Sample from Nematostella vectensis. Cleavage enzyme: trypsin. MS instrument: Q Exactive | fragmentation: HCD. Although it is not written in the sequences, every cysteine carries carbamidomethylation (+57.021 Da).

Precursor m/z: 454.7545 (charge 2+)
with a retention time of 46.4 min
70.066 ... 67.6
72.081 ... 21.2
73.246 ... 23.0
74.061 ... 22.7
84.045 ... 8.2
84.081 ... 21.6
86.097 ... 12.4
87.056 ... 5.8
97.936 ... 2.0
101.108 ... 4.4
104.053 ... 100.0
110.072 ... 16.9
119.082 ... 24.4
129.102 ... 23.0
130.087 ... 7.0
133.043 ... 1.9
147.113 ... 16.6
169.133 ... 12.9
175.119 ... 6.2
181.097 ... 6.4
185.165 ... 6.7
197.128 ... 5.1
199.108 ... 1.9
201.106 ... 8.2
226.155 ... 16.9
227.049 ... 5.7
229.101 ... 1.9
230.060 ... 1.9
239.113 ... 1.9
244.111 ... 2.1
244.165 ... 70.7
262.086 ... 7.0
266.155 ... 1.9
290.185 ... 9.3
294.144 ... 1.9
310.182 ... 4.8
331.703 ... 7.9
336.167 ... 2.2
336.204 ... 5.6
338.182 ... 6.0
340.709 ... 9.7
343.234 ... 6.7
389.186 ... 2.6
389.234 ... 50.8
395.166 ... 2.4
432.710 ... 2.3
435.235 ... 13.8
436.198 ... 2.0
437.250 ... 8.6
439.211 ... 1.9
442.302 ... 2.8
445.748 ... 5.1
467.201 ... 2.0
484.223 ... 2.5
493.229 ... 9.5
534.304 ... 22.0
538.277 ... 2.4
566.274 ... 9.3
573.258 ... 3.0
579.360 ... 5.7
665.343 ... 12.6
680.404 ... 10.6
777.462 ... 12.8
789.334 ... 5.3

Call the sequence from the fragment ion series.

Precursor m/z 454.7545 at 2+ works out to 907.494 Da neutral mass.

y series, read from the C-terminus, beginning at water plus a proton (19.018):
y1 147.113: +128.095 = K
y2 244.165: +97.052 = P
y3 343.234: +99.069 = V
y4 442.302: +99.068 = V
y5 579.360: +137.058 = H
y6 680.404: +101.044 = T
y7 777.462: +97.058 = P
What is left from the last y ion to MH+: 131.04 = M

b ions in order from the N-terminus, measured from a proton (1.007):
b2 229.101: +228.094 = a gap that fits D + L/I, or E + V, or M + P, or N + N (order open)
b4 467.201: +238.100 = a gap that fits H + T (order open)
b5 566.274: +99.073 = V
b6 665.343: +99.069 = V
How far from the last b ion to MH+ minus water? 225.15 = a gap that fits K + P (order open)

The sequence assigned to this spectrum is MPTHVVPK, and its computed mass is 907.495 Da.

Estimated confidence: secure
Interpreted peaks: 70.066 -> P immonium | 72.081 -> V immonium | 74.061 -> T immonium | 84.081 -> K-NH3 immonium | 101.108 -> K immonium | 104.053 -> M immonium | 110.072 -> H immonium | 129.102 -> y1-H2O | 130.087 -> y1-NH3 | 147.113 -> y1 | 169.133 -> internal VP-CO | 181.097 -> internal PT-H2O | 197.128 -> internal VP | 199.108 -> internal PT | 201.106 -> a2 | 226.155 -> y2-H2O | 229.101 -> b2 | 239.113 -> internal TH | 244.165 -> y2 | 290.185 -> y5^2 | 331.703 -> y6-H2O^2 | 336.167 -> internal PTH | 336.204 -> internal HVV | 338.182 -> internal THV | 340.709 -> y6^2 | 343.234 -> y3 | 389.234 -> y7^2 | 435.235 -> internal PTHV | 437.250 -> internal THVV | 439.211 -> a4 | 442.302 -> y4 | 445.748 -> p-H2O^2 | 467.201 -> b4 | 534.304 -> internal PTHVV | 538.277 -> a5 | 566.274 -> b5 | 579.360 -> y5 | 665.343 -> b6 | 680.404 -> y6 | 777.462 -> y7